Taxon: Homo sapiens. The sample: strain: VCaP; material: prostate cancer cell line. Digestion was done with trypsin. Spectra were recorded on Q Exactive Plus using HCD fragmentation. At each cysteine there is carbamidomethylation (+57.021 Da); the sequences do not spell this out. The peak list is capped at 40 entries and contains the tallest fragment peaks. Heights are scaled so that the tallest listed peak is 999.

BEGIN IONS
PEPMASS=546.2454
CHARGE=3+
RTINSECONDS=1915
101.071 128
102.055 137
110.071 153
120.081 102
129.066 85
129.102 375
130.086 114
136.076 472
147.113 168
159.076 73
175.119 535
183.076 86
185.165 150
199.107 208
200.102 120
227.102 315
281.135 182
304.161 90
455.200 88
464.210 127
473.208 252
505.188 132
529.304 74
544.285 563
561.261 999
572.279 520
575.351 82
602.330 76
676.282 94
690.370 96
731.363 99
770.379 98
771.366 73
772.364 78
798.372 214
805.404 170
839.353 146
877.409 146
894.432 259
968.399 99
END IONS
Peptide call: RGDGSVPEYDPSSDR
Reliability: almost certain
PTMs: none | Elemental formula: C66H101N21O28 | Monoisotopic mass: 1635.7125 Da | Precursor mass error: +1.1 ppm | Backbone bonds with an ion: 8 of 14 | Protein: Membrane-associated guanylate kinase, WW and PDZ domain-containing protein 1 (MAGI1, Q96QZ7) | Species: Homo sapiens | Stretches of unproven order: R1-S5, S12-D14
Fragment ions: 175.119 (y1), 464.210 (y4), 561.261 (y5), 281.135 (y5^2+), 676.282 (y6), 839.353 (y7), 968.399 (y8), 473.208 (b5), 572.279 (b6), 798.372 (b8), 455.200 (b5-18), 544.285 (a6), 770.379 (a8), 199.107 (internal PE-28), 227.102 (internal PE), 102.055 (Imm-E), 136.076 (Imm-Y)